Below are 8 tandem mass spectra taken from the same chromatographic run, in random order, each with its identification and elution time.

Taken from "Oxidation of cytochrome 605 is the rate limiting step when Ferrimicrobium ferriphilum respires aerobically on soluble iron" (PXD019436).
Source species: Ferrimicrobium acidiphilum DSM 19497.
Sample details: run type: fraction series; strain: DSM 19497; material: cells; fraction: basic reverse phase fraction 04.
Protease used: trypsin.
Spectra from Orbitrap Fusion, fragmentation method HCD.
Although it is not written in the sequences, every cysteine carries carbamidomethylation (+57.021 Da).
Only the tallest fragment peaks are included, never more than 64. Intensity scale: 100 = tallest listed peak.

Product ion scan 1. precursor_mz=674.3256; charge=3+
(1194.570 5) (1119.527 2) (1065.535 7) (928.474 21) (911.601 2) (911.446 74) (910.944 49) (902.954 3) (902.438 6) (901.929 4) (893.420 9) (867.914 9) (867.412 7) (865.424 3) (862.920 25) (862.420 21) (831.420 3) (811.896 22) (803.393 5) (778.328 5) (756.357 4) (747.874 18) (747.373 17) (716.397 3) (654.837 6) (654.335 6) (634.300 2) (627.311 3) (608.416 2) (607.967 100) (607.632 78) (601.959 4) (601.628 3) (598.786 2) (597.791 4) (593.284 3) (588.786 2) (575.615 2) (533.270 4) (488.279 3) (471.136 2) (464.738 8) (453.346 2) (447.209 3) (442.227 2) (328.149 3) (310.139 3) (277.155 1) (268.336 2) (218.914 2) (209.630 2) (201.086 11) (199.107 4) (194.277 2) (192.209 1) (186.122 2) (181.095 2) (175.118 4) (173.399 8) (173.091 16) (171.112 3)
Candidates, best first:
  AEPTEWLEHPDEVVVDR (prob. 99%)
Ion assignments:
(1194.570 5)[y10] (1119.527 2)[n/a] (1065.535 7)[y9] (928.474 21)[y8] (911.601 2)[n/a] (911.446 74)[y8-NH3] (910.944 49)[y15²⁺] (902.954 3)[n/a] (902.438 6)[y15-NH3²⁺] (901.929 4)[y15-H2O²⁺] (893.420 9)[n/a] (867.914 9)[n/a] (867.412 7)[n/a] (865.424 3)[n/a] (862.920 25)[y14²⁺ 13C] (862.420 21)[y14²⁺] (831.420 3)[y7] (811.896 22)[y13²⁺] (803.393 5)[n/a] (778.328 5)[n/a] (756.357 4)[internal-PTEWLE] (747.874 18)[y12²⁺ 13C] (747.373 17)[y12²⁺] (716.397 3)[y6] (654.837 6)[y11²⁺ 13C] (654.335 6)[y11²⁺] (634.300 2)[n/a] (627.311 3)[internal-PTEWL] (608.416 2)[n/a] (607.967 100)[y15³⁺ 13C] (607.632 78)[y15³⁺] (601.959 4)[n/a] (601.628 3)[n/a] (598.786 2)[n/a] (597.791 4)[y10²⁺] (593.284 3)[n/a] (588.786 2)[y10-H2O²⁺] (575.615 2)[n/a] (533.270 4)[y9²⁺] (488.279 3)[y4] (471.136 2)[n/a] (464.738 8)[y8²⁺] (453.346 2)[n/a] (447.209 3)[n/a] (442.227 2)[n/a] (328.149 3)[internal-EPT] (310.139 3)[internal-EPT-H2O] (277.155 1)[n/a] (268.336 2)[n/a] (218.914 2)[n/a] (209.630 2)[n/a] (201.086 11)[b2] (199.107 4)[internal-PT] (194.277 2)[n/a] (192.209 1)[n/a] (186.122 2)[n/a] (181.095 2)[internal-PT-H2O] (175.118 4)[y1] (173.399 8)[n/a] (173.091 16)[a2] (171.112 3)[internal-PT-CO]
tR = 34.9 min

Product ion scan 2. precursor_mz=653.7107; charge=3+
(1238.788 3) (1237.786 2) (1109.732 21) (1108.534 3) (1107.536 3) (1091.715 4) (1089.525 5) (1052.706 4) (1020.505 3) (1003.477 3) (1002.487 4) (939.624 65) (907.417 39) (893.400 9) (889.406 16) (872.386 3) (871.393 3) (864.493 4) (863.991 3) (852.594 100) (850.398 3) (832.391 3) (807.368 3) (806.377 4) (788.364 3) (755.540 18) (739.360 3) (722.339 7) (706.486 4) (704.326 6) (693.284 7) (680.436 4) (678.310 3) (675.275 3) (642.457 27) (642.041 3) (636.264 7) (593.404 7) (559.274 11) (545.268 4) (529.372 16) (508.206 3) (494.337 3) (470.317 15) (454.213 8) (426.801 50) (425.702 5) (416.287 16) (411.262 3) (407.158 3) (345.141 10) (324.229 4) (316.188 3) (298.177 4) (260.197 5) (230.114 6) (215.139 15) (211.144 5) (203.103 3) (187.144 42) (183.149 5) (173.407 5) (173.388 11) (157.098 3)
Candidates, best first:
  TITQDYQGLSPLLIGVLK (prob. 99%)
Ion assignments:
(1238.788 3)[y12 13C] (1237.786 2)[y12] (1109.732 21)[y11] (1108.534 3)[b10 13C] (1107.536 3)[b10] (1091.715 4)[y11-H2O] (1089.525 5)[b10-H2O] (1052.706 4)[y10] (1020.505 3)[b9] (1003.477 3)[b9-NH3] (1002.487 4)[b9-H2O] (939.624 65)[y9] (907.417 39)[b8] (893.400 9)[n/a] (889.406 16)[b8-H2O] (872.386 3)[n/a] (871.393 3)[n/a] (864.493 4)[y16-NH3²⁺] (863.991 3)[y16-H2O²⁺] (852.594 100)[y8] (850.398 3)[b7] (832.391 3)[b7-H2O] (807.368 3)[n/a] (806.377 4)[n/a] (788.364 3)[n/a] (755.540 18)[y7] (739.360 3)[n/a] (722.339 7)[b6] (706.486 4)[n/a] (704.326 6)[b6-H2O] (693.284 7)[n/a] (680.436 4)[n/a] (678.310 3)[n/a] (675.275 3)[n/a] (642.457 27)[y6] (642.041 3)[n/a] (636.264 7)[n/a] (593.404 7)[internal-PLLIGV] (559.274 11)[b5] (545.268 4)[n/a] (529.372 16)[y5] (508.206 3)[internal-TQDY] (494.337 3)[internal-PLLIG] (470.317 15)[y9²⁺] (454.213 8)[n/a] (426.801 50)[y8²⁺] (425.702 5)[n/a] (416.287 16)[y4] (411.262 3)[internal-LSPL] (407.158 3)[internal-QDY] (345.141 10)[internal-TQD] (324.229 4)[internal-PLL] (316.188 3)[b3] (298.177 4)[b3-H2O] (260.197 5)[y2] (230.114 6)[internal-TQ] (215.139 15)[b2] (211.144 5)[internal-PL] (203.103 3)[n/a] (187.144 42)[a2] (183.149 5)[internal-PL-CO] (173.407 5)[n/a] (173.388 11)[n/a] (157.098 3)[internal-GV]
tR = 45.8 min

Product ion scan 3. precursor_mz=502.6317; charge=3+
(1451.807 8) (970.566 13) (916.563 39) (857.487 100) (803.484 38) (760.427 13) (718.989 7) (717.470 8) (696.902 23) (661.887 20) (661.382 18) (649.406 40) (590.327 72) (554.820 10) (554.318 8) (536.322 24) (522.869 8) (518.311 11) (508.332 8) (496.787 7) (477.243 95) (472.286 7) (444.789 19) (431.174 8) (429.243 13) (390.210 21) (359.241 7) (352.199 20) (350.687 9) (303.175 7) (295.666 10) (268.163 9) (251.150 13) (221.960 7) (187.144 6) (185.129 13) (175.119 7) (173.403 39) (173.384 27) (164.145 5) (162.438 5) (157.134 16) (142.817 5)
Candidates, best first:
  LATIHLPGILSSQR (prob. 99%)
Ion assignments:
(1451.807 8)[n/a] (970.566 13)[y9] (916.563 39)[b9] (857.487 100)[y8] (803.484 38)[b8] (760.427 13)[y7] (718.989 7)[n/a] (717.470 8)[n/a] (696.902 23)[y13²⁺] (661.887 20)[y12²⁺ 13C] (661.382 18)[y12²⁺] (649.406 40)[b6] (590.327 72)[y5] (554.820 10)[y10²⁺ 13C] (554.318 8)[y10²⁺] (536.322 24)[b5] (522.869 8)[n/a] (518.311 11)[b5-H2O] (508.332 8)[n/a] (496.787 7)[n/a] (477.243 95)[y4] (472.286 7)[n/a] (444.789 19)[n/a] (431.174 8)[n/a] (429.243 13)[y8²⁺] (390.210 21)[y3] (359.241 7)[n/a] (352.199 20)[internal-TIH] (350.687 9)[n/a] (303.175 7)[y2] (295.666 10)[y5²⁺] (268.163 9)[b3-H2O] (251.150 13)[internal-IH] (221.960 7)[n/a] (187.144 6)[n/a] (185.129 13)[b2] (175.119 7)[y1] (173.403 39)[n/a] (173.384 27)[n/a] (164.145 5)[n/a] (162.438 5)[n/a] (157.134 16)[a2] (142.817 5)[n/a]
tR = 36.0 min

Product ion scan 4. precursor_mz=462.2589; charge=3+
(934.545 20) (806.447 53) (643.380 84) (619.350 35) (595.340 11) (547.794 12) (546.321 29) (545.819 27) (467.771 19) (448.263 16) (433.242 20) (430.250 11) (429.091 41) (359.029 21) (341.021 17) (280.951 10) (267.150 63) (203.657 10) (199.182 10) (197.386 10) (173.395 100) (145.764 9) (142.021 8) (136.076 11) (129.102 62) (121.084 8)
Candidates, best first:
  FFGVKYPINTAK (prob. 99%)
Ion assignments:
(934.545 20)[y8] (806.447 53)[y7] (643.380 84)[y6] (619.350 35)[y11²⁺] (595.340 11)[n/a] (547.794 12)[n/a] (546.321 29)[y5] (545.819 27)[y10²⁺] (467.771 19)[y8²⁺] (448.263 16)[n/a] (433.242 20)[y4] (430.250 11)[n/a] (429.091 41)[n/a] (359.029 21)[n/a] (341.021 17)[n/a] (280.951 10)[n/a] (267.150 63)[a2] (203.657 10)[n/a] (199.182 10)[n/a] (197.386 10)[n/a] (173.395 100)[n/a] (145.764 9)[n/a] (142.021 8)[n/a] (136.076 11)[immonium Y] (129.102 62)[y1-H2O] (121.084 8)[n/a]
tR = 31.9 min

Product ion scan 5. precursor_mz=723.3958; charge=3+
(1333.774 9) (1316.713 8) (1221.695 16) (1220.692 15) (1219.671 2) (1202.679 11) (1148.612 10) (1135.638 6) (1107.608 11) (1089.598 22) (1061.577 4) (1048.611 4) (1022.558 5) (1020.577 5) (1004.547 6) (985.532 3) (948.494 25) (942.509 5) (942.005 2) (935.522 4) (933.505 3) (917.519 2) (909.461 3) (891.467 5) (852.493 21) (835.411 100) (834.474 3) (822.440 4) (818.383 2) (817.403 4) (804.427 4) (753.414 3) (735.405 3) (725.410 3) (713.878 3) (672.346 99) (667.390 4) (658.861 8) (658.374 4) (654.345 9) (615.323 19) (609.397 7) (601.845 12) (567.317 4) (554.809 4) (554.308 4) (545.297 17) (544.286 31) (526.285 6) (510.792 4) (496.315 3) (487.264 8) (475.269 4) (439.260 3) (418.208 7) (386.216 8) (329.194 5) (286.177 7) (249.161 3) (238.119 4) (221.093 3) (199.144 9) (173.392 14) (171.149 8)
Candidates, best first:
  VVSPLLDQPASLLYGAGTGGPR (prob. 99%)
Ion assignments:
(1333.774 9)[b13] (1316.713 8)[y14] (1221.695 16)[b12 13C] (1220.692 15)[b12] (1219.671 2)[n/a] (1202.679 11)[b12-H2O] (1148.612 10)[y12] (1135.638 6)[n/a] (1107.608 11)[b11] (1089.598 22)[b11-H2O] (1061.577 4)[y11] (1048.611 4)[n/a] (1022.558 5)[n/a] (1020.577 5)[b10] (1004.547 6)[n/a] (985.532 3)[y20²⁺] (948.494 25)[y10] (942.509 5)[n/a] (942.005 2)[y19²⁺] (935.522 4)[n/a] (933.505 3)[n/a] (917.519 2)[n/a] (909.461 3)[n/a] (891.467 5)[n/a] (852.493 21)[b8] (835.411 100)[y9] (834.474 3)[b8-H2O] (822.440 4)[n/a] (818.383 2)[y9-NH3] (817.403 4)[y9-H2O] (804.427 4)[n/a] (753.414 3)[n/a] (735.405 3)[n/a] (725.410 3)[n/a] (713.878 3)[y15-H2O²⁺] (672.346 99)[y8] (667.390 4)[n/a] (658.861 8)[y14²⁺] (658.374 4)[n/a] (654.345 9)[n/a] (615.323 19)[y7] (609.397 7)[b6] (601.845 12)[n/a] (567.317 4)[internal-PLLDQ] (554.809 4)[n/a] (554.308 4)[n/a] (545.297 17)[n/a] (544.286 31)[y6] (526.285 6)[n/a] (510.792 4)[n/a] (496.315 3)[b5] (487.264 8)[y5] (475.269 4)[n/a] (439.260 3)[internal-PLLD] (418.208 7)[y9²⁺] (386.216 8)[y4] (329.194 5)[y3] (286.177 7)[b3] (249.161 3)[n/a] (238.119 4)[n/a] (221.093 3)[internal-YG] (199.144 9)[b2] (173.392 14)[n/a] (171.149 8)[a2]
tR = 42.0 min

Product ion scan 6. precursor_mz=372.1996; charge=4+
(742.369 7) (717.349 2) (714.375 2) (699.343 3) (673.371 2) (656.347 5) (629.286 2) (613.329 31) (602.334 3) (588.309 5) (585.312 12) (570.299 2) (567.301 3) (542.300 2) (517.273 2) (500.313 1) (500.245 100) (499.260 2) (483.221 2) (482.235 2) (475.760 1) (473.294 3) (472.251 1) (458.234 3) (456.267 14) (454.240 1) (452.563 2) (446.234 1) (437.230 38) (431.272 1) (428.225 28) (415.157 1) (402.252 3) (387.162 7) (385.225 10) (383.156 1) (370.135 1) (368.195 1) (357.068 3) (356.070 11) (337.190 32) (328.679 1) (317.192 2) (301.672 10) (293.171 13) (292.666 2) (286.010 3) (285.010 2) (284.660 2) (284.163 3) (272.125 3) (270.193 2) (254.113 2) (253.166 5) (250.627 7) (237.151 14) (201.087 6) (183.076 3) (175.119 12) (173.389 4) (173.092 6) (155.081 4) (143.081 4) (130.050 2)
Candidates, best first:
  IRDDLEAAEAARR (prob. 99%)
Ion assignments:
(742.369 7)[b6] (717.349 2)[n/a] (714.375 2)[a6] (699.343 3)[n/a] (673.371 2)[y6] (656.347 5)[n/a] (629.286 2)[n/a] (613.329 31)[b5] (602.334 3)[y5] (588.309 5)[n/a] (585.312 12)[y5-NH3] (570.299 2)[n/a] (567.301 3)[n/a] (542.300 2)[n/a] (517.273 2)[n/a] (500.313 1)[n/a] (500.245 100)[b4] (499.260 2)[n/a] (483.221 2)[b4-NH3] (482.235 2)[b4-H2O] (475.760 1)[n/a] (473.294 3)[y4] (472.251 1)[a4] (458.234 3)[y12³⁺] (456.267 14)[y4-NH3] (454.240 1)[n/a] (452.563 2)[n/a] (446.234 1)[n/a] (437.230 38)[y8²⁺] (431.272 1)[n/a] (428.225 28)[y8-H2O²⁺] (415.157 1)[n/a] (402.252 3)[y3] (387.162 7)[internal-RDD] (385.225 10)[n/a] (383.156 1)[n/a] (370.135 1)[n/a] (368.195 1)[b3-NH3] (357.068 3)[n/a] (356.070 11)[n/a] (337.190 32)[y6²⁺] (328.679 1)[y6-NH3²⁺] (317.192 2)[n/a] (301.672 10)[y5²⁺] (293.171 13)[n/a] (292.666 2)[y5-H2O²⁺] (286.010 3)[n/a] (285.010 2)[n/a] (284.660 2)[n/a] (284.163 3)[n/a] (272.125 3)[internal-EAA] (270.193 2)[b2] (254.113 2)[internal-EAA-H2O] (253.166 5)[b2-NH3] (250.627 7)[b4²⁺] (237.151 14)[y4²⁺] (201.087 6)[internal-EA] (183.076 3)[internal-EA-H2O] (175.119 12)[y1] (173.389 4)[n/a] (173.092 6)[internal-EA-CO] (155.081 4)[n/a] (143.081 4)[internal-AA] (130.050 2)[n/a]
tR = 21.9 min

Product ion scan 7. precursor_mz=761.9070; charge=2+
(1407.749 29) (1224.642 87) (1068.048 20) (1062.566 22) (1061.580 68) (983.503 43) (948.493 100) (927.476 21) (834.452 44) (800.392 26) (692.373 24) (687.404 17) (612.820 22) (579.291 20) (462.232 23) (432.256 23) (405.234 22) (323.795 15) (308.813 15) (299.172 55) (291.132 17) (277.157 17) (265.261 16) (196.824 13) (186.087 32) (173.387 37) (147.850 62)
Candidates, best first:
  ANIYLNAALM(+15.99)GLSR (prob. 99%)
Ion assignments:
(1407.749 29)[n/a] (1224.642 87)[y11] (1068.048 20)[n/a] (1062.566 22)[n/a] (1061.580 68)[y10] (983.503 43)[n/a] (948.493 100)[y9] (927.476 21)[n/a] (834.452 44)[y8] (800.392 26)[n/a] (692.373 24)[y6] (687.404 17)[n/a] (612.820 22)[y11²⁺] (579.291 20)[y5] (462.232 23)[b4] (432.256 23)[y4] (405.234 22)[n/a] (323.795 15)[n/a] (308.813 15)[n/a] (299.172 55)[b3] (291.132 17)[n/a] (277.157 17)[internal-IY] (265.261 16)[n/a] (196.824 13)[n/a] (186.087 32)[b2] (173.387 37)[n/a] (147.850 62)[n/a]
tR = 39.3 min

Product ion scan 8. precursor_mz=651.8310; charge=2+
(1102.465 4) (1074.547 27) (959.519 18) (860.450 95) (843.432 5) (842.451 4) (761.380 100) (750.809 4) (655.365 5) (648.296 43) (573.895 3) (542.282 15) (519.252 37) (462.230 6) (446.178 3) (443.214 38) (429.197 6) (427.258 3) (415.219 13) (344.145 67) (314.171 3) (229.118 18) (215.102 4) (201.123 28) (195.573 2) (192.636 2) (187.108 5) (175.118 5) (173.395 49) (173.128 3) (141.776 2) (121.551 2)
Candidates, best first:
  DLDVVLEGSAER (prob. 99%)
Ion assignments:
(1102.465 4)[n/a] (1074.547 27)[y10] (959.519 18)[y9] (860.450 95)[y8] (843.432 5)[n/a] (842.451 4)[n/a] (761.380 100)[y7] (750.809 4)[n/a] (655.365 5)[b6] (648.296 43)[y6] (573.895 3)[n/a] (542.282 15)[b5] (519.252 37)[y5] (462.230 6)[y4] (446.178 3)[n/a] (443.214 38)[b4] (429.197 6)[n/a] (427.258 3)[internal-LDVV] (415.219 13)[a4] (344.145 67)[b3] (314.171 3)[internal-DVV] (229.118 18)[b2] (215.102 4)[internal-DV] (201.123 28)[a2] (195.573 2)[n/a] (192.636 2)[n/a] (187.108 5)[internal-DV-CO] (175.118 5)[y1] (173.395 49)[n/a] (173.128 3)[n/a] (141.776 2)[n/a] (121.551 2)[n/a]
tR = 33.3 min